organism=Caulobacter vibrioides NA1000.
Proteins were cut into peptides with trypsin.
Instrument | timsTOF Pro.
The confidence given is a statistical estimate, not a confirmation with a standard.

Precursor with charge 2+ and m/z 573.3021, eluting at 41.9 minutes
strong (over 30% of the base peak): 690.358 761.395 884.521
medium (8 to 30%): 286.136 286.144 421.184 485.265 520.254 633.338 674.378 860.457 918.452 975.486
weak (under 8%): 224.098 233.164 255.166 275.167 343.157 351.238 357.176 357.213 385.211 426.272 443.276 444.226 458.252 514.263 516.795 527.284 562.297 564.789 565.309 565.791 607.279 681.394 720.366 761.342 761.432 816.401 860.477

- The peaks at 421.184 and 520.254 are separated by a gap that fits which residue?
  The gap comes to 99.070. The residue that fits is valine (V), residue mass 99.068.

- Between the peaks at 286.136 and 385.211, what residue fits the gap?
  Delta = 99.075; match: valine (V) (residue mass 99.068).

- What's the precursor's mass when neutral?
  It is 1144.590 Da, since (m/z − 1.00728) × 2 gives that value.

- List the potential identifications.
  - GLDVAGIVMDR [very strong]

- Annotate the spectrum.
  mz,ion
421.184,y3
520.254,y4
633.338,y5
690.358,y6
761.395,y7
860.457,y8
975.486,y9
286.136,b3
385.211,b4
357.213,a4
564.789,precursor-NH3++

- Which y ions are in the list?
  y3, y4, y5, y6, y7, y8 and y9.